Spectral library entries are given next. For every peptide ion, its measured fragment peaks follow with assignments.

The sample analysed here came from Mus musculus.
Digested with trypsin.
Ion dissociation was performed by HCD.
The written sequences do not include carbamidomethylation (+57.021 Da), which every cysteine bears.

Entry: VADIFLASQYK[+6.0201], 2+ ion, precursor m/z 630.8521
89.098: I = 8
101.072: I = 15 = imm(Q)
105.067: I = 3
120.081: I = 22 = imm(F)
135.123: I = 14 = y1-H2O
136.076: I = 9 = imm(Y)
136.107: I = 6 = y1-NH3
143.118: I = 63 = a2
153.133: I = 14 = y1
159.077: I = 3 = int AS
171.113: I = 50 = b2
185.129: I = 6 = int LA
187.072: I = 4 = int AD
201.124: I = 40 = int DI-CO
214.156: I = 5
216.098: I = 17 = int SQ
219.149: I = 4
229.119: I = 13 = int DI
233.166: I = 19 = int IF-CO
235.108: I = 3
247.145: I = 3
254.150: I = 3 = int LAS-H2O
261.161: I = 27 = int IF
269.126: I = 6
272.161: I = 6 = int LAS
286.141: I = 100 = b3
298.186: I = 7 = y2-H2O
300.156: I = 13 = int ADI
316.197: I = 32 = y2
331.166: I = 3
332.198: I = 8 = int FLA
354.205: I = 3
371.230: I = 15 = a4
374.245: I = 4 = int IFL
376.187: I = 16 = int DIF
379.162: I = 5 = int SQY
382.208: I = 3
388.187: I = 4
399.226: I = 5 = b4
400.220: I = 4 = int LASQ
401.220: I = 5
419.229: I = 5 = int FLAS
426.246: I = 9 = y3-H2O
427.229: I = 15 = y3-NH3
433.210: I = 3
436.256: I = 3
444.256: I = 8 = y3
447.223: I = 8 = int ADIF
450.200: I = 4 = int ASQY
489.275: I = 5 = int DIFL
490.272: I = 3
501.274: I = 3
514.262: I = 3 = y4-NH3
530.280: I = 3
531.288: I = 37 = y4
547.290: I = 3
560.308: I = 6
584.311: I = 4 = y5-H2O
602.325: I = 35 = y5
715.410: I = 31 = y6
862.478: I = 39 = y7
975.563: I = 5 = y8
1090.590: I = 9 = y9
1161.623: I = 3 = y10
Chance of being right: 0.99